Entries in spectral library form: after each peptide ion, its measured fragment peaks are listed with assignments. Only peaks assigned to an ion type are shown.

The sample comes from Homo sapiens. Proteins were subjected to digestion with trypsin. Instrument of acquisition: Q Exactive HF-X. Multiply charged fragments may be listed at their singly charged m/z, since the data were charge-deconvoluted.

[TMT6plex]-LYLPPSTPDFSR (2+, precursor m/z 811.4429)
112.087(4) "immonium R-NH3"
120.081(18) "immonium F"
136.076(16) "immonium Y"
158.093(5) "y(1)-NH3"
167.082(2) "int. PS-H2O"
175.119(22) "y(1)"
183.150(4) "int. LP-CO"
185.093(3) "int. PS"
195.113(3) "int. PP"
211.145(3) "int. LP"
213.087(7) "int. PD"
230.171(100) "intact tag"
245.125(3) "y(2)-NH3"
282.144(3) "int. PPS"
315.260(20) "a(1)"
343.255(46) "b(1)"
360.157(2) "int. PDF"
383.193(5) "int. PPST"
409.220(29) "y(3)"
478.324(12) "a(2)"
506.319(54) "b(2)"
591.409(9) "a(3)"
595.274(4) "int. PPSTPD"
604.274(3) "y(5)-NH3"
619.403(26) "b(3)"
621.301(4) "y(5)"
906.434(3) "y(8)"
986.468(6) "y(9)-NH3"
1003.487(30) "y(9)"
Est. probability: 0.99

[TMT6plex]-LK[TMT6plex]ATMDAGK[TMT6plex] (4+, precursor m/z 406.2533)
104.053(21) "immonium M"
159.077(9) "int. DA-CO"
187.072(2) "int. DA"
188.642(3) "y(1)^2"
217.153(3) "y(2)^2"
230.171(43) "intact tag"
247.075(2) "int. MD"
315.260(4) "a(1)"
343.255(7) "b(1)"
376.277(54) "y(1)"
433.298(100) "y(2)"
436.803(50) "b(4)^2"
504.335(22) "y(3)"
601.352(4) "y(4)-H2O"
619.363(13) "y(4)"
672.519(8) "a(2)"
700.514(38) "b(2)"
743.556(29) "a(3)"
771.550(61) "b(3)"
854.588(32) "b(4)-H2O"
1003.640(17) "b(5)"
Est. probability: 0.99

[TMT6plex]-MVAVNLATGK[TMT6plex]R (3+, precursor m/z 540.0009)
112.087(11) "immonium R-NH3"
158.093(15) "y(1)-NH3"
175.119(76) "y(1)"
230.171(100) "intact tag"
333.217(9) "a(1)"
361.212(16) "b(1)"
432.288(4) "a(2)"
460.280(16) "b(2)"
531.317(39) "b(3)"
572.373(5) "y(3)-NH3"
630.385(18) "b(4)"
673.421(11) "y(4)-NH3"
744.425(29) "b(5)"
761.487(6) "y(5)"
988.613(10) "y(7)"
1087.682(4) "y(8)"
1158.720(13) "y(9)"
1257.788(19) "y(10)"
Est. probability: 0.99

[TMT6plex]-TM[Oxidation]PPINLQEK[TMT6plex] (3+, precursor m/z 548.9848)
101.071(11) "immonium Q"
102.055(12) "immonium E"
230.171(67) "intact tag"
331.219(16) "b(1)"
376.277(42) "y(1)"
414.256(15) "b(2)-CH4SO"
422.241(7) "y(5)-NH3^2"
478.254(100) "b(2)"
487.309(5) "y(2)-H2O"
505.319(31) "y(2)"
575.307(6) "b(3)"
615.367(8) "y(3)-H2O"
616.350(12) "y(3)-NH3"
633.379(16) "y(3)"
Est. probability: 0.99